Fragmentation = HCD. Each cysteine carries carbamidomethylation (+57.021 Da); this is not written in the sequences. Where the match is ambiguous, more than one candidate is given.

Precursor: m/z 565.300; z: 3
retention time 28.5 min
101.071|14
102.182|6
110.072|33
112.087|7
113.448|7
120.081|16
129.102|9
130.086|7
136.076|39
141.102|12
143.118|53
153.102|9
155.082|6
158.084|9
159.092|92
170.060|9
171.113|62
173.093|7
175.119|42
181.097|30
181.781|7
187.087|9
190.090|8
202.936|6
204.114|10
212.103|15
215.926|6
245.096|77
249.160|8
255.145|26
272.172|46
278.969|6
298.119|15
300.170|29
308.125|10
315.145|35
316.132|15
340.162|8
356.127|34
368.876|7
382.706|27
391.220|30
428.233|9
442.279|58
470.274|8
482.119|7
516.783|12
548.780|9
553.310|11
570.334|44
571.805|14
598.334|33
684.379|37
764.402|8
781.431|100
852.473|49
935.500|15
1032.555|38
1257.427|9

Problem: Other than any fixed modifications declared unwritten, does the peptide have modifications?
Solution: The answer is yes: oxidation on M7.

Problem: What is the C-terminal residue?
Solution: Arginine, i.e. R.

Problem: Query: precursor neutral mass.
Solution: From (m/z − 1.00728) × 3 we get 1692.878 Da.

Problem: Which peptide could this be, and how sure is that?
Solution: {"VALWQPM[+15.9949]APNQGLPR": "99%"}

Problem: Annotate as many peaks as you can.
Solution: immonium Q 101.071 | immonium R-NH3 112.087 | a2 143.118 | b2-H2O 153.102 | immonium W 159.092 | b2 171.113 | y1 175.119 | int(PN) 212.103 | int(PM[+15.9949]) 245.096 | y2-NH3 255.145 | y2 272.172 | int(LW) 300.170 | int(WQ) 315.145 | int(PM[+15.9949]A) 316.132 | int(PNQ) 340.162 | y7-NH3²⁺ 382.706 | y7²⁺ 391.220 | y4 442.279 | b4 470.274 | y10-CH4SO²⁺ 516.783 | y10²⁺ 548.780 | y5-NH3 553.310 | y5 570.334 | b5 598.334 | y6 684.379 | y7-NH3 764.402 | y7 781.431 | y8 852.473 | y9-CH4SO 935.500 | y10-CH4SO 1032.555

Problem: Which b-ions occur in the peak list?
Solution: b2, b4 and b5.